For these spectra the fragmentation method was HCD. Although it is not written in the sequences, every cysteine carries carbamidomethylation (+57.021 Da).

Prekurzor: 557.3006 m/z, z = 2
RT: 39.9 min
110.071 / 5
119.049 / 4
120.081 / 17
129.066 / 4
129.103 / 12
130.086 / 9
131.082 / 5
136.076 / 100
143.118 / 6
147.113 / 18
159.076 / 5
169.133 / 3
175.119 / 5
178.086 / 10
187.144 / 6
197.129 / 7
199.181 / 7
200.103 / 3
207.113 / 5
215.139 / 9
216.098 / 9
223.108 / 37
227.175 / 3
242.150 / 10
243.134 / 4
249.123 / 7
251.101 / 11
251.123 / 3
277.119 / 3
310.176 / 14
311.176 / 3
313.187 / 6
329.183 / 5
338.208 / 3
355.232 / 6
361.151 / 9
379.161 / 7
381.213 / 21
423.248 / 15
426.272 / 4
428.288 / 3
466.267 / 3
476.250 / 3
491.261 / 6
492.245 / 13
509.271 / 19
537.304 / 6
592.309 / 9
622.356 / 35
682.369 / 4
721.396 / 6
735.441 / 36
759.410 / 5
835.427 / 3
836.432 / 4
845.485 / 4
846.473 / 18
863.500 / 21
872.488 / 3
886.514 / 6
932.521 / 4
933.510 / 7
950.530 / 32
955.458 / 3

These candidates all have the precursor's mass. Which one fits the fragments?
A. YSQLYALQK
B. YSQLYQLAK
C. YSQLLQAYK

C, namely YSQLLQAYK.

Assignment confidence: near certain
Peak assignments: y(1) (147.113); y(2) (310.176); y(3) (381.213); y(4) (509.271); y(5) (622.356); y(6) (735.441); y(7) (863.500); y(8) (950.530); b(2) (251.101); b(3) (379.161); b(4) (492.245); y(1)-18 (129.103); y(1)-17 (130.086); y(4)-18 (491.261); y(7)-17 (846.473); y(8)-18 (932.521); y(8)-17 (933.510); b(3)-18 (361.151); a(2) (223.108); int. LL-28 (199.181); int. QA (200.103); int. SQ (216.098); int. LL (227.175); int. QL (242.150); int. LQA (313.187); int. SQL (329.183); int. QLL (355.232); int. LLQA (426.272); int. LQAY (476.250); Imm-Y (136.076)